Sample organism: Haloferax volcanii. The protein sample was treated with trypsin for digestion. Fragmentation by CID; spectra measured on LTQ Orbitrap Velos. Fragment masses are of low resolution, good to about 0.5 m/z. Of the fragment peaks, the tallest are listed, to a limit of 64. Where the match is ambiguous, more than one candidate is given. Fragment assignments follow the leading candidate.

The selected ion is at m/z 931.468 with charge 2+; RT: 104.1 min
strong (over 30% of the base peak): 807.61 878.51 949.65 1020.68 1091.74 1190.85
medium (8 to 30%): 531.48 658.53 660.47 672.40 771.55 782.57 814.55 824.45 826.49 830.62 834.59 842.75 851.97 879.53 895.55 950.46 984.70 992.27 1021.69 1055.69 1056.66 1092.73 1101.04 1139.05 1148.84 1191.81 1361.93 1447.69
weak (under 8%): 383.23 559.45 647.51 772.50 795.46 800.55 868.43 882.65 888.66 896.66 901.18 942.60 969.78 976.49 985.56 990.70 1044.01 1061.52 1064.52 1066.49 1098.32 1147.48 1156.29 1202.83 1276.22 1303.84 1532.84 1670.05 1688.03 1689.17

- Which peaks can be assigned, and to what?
  * 531.48 = y5
* 559.45 = b6
* 660.47 = y6
* 672.40 = b7
* 771.55 = b8
* 772.50 = b8 M+1
* 807.61 = y7
* 830.62 = y17-H2O(2+)
* 878.51 = y8
* 879.53 = y8 M+1
* 895.55 = b10-H2O
* 896.66 = b10-H2O M+1
* 949.65 = y9
* 950.46 = y9 M+1
* 984.70 = b11
* 985.56 = b11 M+1
* 1020.68 = y10
* 1021.69 = y10 M+1
* 1055.69 = b12
* 1091.74 = y11
* 1092.73 = y11 M+1
* 1190.85 = y12
* 1191.81 = y12 M+1
* 1202.83 = b13
* 1670.05 = b18-H2O
* 1688.03 = b18
* 1689.17 = b18 M+1

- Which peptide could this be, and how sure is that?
  * IADDSGIVAAAAFEEAGVR (confidence 99%)

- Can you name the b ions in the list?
  b6, b7, b8, b11, b12, b13 and b18.